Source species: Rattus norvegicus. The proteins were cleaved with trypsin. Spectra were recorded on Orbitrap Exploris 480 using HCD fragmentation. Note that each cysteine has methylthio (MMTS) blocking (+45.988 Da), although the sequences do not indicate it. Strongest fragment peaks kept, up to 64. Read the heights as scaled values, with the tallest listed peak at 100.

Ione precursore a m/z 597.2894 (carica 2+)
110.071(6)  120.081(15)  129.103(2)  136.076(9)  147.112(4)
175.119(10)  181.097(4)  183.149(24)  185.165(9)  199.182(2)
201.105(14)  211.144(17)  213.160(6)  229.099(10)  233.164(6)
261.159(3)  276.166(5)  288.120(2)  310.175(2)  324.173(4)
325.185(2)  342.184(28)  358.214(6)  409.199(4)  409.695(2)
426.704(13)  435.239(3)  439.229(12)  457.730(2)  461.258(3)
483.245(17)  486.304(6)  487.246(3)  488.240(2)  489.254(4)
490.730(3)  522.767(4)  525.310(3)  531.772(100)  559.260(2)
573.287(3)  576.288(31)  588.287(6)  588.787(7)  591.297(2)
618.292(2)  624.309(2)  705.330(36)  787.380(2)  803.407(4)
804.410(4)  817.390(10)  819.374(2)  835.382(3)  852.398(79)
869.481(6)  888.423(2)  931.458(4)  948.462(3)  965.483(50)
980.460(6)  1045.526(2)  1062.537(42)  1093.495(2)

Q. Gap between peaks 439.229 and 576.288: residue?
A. With a residue mass of 137.059, histidine (H) matches the gap of 137.059.

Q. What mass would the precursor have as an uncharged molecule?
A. The calculation (m/z − 1.00728) × 2 returns 1192.564 Da.

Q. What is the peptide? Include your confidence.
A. MPLFEHYTR (very likely, 90%)

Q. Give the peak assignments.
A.
mz,ion
110.071,immonium H
120.081,immonium F
136.076,immonium Y
175.119,y1
183.149,internal PL-CO
201.105,a2
211.144,internal PL
229.099,b2
233.164,internal LF-CO
261.159,internal LF
276.166,y2
324.173,b3-H2O
342.184,b3
358.214,internal PLF
426.704,y6++
439.229,y3
461.258,a4
483.245,y7++
489.254,b4
522.767,y8-H2O++
531.772,y8++
559.260,y4-NH3
576.288,y4
588.287,p-H2O++
588.787,p-H2O++ iso1
618.292,b5
624.309,internal PLFEH
705.330,y5
787.380,internal PLFEHY
852.398,y6
948.462,y7-NH3
965.483,y7
1062.537,y8